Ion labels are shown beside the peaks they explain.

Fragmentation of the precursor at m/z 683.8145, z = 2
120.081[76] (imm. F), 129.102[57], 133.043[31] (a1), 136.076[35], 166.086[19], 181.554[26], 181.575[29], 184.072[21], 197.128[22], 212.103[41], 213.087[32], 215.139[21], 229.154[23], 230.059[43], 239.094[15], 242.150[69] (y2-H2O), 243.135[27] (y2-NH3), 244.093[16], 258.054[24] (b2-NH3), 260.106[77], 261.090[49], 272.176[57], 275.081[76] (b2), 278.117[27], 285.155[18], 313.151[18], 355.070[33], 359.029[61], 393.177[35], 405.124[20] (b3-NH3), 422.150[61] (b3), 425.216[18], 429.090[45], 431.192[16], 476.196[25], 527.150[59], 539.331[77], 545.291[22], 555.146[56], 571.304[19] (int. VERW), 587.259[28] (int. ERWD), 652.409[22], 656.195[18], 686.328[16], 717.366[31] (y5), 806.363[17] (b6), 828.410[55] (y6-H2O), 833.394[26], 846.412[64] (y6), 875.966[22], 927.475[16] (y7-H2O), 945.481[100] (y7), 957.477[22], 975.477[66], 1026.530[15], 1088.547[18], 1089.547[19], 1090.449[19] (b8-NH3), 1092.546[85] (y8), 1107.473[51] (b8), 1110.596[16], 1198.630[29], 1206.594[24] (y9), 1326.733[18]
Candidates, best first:
1. C(+57.02)NFVERWDQL, very high, 99%
Elemental formula: C60H87N17O18S | Calculated monoisotopic mass: 1365.6136 Da | Share of listed intensity explained: 39% | Cleavages seen: 7 of 9 | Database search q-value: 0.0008 | Organism: Homo sapiens | Precursor neutral mass: 1365.614 Da

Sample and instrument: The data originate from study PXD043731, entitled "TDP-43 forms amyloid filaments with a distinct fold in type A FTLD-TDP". The biological source of the sample is Homo sapiens. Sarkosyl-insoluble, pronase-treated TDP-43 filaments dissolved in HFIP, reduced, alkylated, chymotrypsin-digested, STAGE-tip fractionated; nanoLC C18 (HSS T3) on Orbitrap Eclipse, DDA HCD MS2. For digestion, chymotrypsin was used. Precursors were fragmented using HCD; instrument: Orbitrap Eclipse.